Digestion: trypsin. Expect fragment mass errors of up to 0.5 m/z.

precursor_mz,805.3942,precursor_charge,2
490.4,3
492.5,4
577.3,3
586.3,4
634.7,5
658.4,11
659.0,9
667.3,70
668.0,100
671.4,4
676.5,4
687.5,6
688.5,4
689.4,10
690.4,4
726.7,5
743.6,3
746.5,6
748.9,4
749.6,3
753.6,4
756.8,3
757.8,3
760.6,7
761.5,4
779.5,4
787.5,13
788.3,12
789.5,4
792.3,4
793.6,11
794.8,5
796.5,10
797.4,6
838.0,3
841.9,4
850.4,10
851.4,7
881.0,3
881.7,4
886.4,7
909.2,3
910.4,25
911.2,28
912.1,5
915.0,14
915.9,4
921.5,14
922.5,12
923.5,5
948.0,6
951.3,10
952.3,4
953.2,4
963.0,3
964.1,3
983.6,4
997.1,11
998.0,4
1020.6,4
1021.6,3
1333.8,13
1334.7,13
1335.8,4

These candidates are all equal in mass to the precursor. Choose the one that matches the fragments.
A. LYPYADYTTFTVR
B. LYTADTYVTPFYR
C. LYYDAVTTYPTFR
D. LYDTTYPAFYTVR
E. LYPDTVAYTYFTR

The answer is E, LYPDTVAYTYFTR. Totals of matched b and y ions: 4 for A, 3 for B, 4 for C, 5 for D and 12 for E.

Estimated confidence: near certain
Marked peaks: 586.3 -> y4 | 658.4 -> y11-H2O^2 | 667.3 -> y11^2 | 671.4 -> b6-H2O | 687.5 -> y5 | 689.4 -> b6 | 690.4 -> b6 M+1 | 760.6 -> b7 | 761.5 -> b7 M+1 | 796.5 -> precursor-H2O^2 | 850.4 -> y6 | 921.5 -> y7 | 1020.6 -> y8 | 1333.8 -> y11 | 1334.7 -> b11 | 1335.8 -> b11 M+1